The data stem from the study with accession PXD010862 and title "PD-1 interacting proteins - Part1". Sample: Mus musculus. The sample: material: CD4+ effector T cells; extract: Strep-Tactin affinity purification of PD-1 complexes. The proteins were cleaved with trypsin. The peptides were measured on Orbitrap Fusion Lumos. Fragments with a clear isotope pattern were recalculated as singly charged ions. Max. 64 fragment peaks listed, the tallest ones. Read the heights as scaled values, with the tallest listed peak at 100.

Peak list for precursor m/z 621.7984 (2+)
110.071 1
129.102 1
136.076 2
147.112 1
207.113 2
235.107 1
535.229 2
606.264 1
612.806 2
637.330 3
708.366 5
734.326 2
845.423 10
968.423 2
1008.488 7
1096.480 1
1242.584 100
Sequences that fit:
- SFYHAFSGAQK [0.99]
Theoretical neutral mass: 1241.5829 Da
Mass error: -0.5 ppm
Intensity explained: 97%
Bonds covered: 6 of 10
Cleavage: one end was not made by the enzyme
Residues the ladder does not order: S1-F2, F6-A9
Interpreted peaks:
ion	m/z
immonium H	110.071
y(1)-H2O	129.102
immonium Y	136.076
y(1)	147.112
a(2)	207.113
b(2)	235.107
b(4)	535.229
b(5)	606.264
y(6)	637.330
y(7)	708.366
y(8)	845.423
b(9)	968.423
y(9)	1008.488
b(10)	1096.480
precursor	1242.584